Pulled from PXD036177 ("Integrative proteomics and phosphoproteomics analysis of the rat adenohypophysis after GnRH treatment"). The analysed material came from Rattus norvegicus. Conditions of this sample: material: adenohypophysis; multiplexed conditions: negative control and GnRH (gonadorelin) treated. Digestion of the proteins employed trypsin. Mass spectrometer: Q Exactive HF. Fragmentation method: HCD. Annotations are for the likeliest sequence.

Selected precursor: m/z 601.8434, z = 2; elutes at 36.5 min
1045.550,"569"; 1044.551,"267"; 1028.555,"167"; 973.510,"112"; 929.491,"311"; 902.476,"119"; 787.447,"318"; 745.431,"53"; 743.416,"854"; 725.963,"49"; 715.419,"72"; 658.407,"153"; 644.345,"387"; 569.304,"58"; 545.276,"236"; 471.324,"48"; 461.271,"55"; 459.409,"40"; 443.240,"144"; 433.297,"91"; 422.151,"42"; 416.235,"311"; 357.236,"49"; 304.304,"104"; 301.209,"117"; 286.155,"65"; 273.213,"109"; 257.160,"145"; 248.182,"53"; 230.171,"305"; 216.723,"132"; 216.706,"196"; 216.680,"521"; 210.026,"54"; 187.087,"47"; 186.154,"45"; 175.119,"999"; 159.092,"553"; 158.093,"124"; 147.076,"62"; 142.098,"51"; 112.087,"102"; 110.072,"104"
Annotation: 175.119 [y1], 743.416 [b5], 159.092 [imm W], 644.345 [b4], 787.447 [y6], 929.491 [b6], 416.235 [b2], 230.171 [cleaved tag], 545.276 [b3], 1028.555 [b7], 658.407 [y5], 257.160 [y2-NH3], 443.240 [y3-NH3], 158.093 [y1-NH3], 902.476 [y7], 301.209 [b1], 273.213 [a1], 112.087 [imm R-NH3], 715.419 [a5], 286.155 [int. VW]
Leading candidate: (tmt)-ADEVVWVR
Match confidence: 0.99
Alternative assignments: none
Molecular formula: C52[13C]4H88N13[15N]O15
Monoisotopic mass: 1201.6658 Da
Precursor error: +5.3 ppm
Matched intensity: 67%
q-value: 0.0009
Organism: Rattus norvegicus
Order not fixed by the main ion series: none